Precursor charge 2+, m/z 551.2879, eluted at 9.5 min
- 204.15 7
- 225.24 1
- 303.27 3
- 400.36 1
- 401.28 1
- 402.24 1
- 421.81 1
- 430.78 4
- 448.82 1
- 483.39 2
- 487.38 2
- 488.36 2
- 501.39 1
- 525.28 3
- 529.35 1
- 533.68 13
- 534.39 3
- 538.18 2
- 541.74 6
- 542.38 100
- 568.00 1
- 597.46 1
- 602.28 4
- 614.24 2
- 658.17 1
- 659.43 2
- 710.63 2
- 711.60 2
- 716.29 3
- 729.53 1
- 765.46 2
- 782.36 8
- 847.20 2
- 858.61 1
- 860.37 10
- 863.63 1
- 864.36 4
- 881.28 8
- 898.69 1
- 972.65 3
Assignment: QLGSNNNAVGK
Confidence: very high
Elemental formula: C44H76N16O17
Calculated monoisotopic mass: 1100.5574 Da
Mass error: +3.5 ppm
Bond coverage: 7 of 10
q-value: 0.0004
Protein match: Flagellin (hag, A0A136WFM5)
Explained peaks: y2 at 204.15, y3 at 303.27, y9 2+ at 430.78, y10 2+ at 487.38, p-H2O 2+ at 542.38, y6 at 602.28, b6 at 614.24, y7 at 716.29, b8-NH3 at 782.36, y9 at 860.37, b9-NH3 at 881.28

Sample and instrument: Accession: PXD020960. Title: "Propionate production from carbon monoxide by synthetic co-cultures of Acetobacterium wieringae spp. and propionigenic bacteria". The study's record names Acetobacterium wieringae and Anaerotignum neopropionicum DSM 3847. Experimental condition: strain: Acetobacterium wieringae strain JM + Anaerotignum neopropionicum DSM 3847; material: cell pellet; treatment: carbon monoxide with 20 mM acetate; medium: basal medium with 1 mM formate, 0.1 g/L yeast extract, 20 mM acetate, CO/N2/CO2 (50:30:20) headspace; time: day 4; extract: SDS lysate, in-gel trypsin digest; fraction: gel slice 2. Protease: trypsin. Precursors were fragmented using CID; instrument: LTQ Orbitrap. The fragment scans are low resolution (about ±0.5 m/z).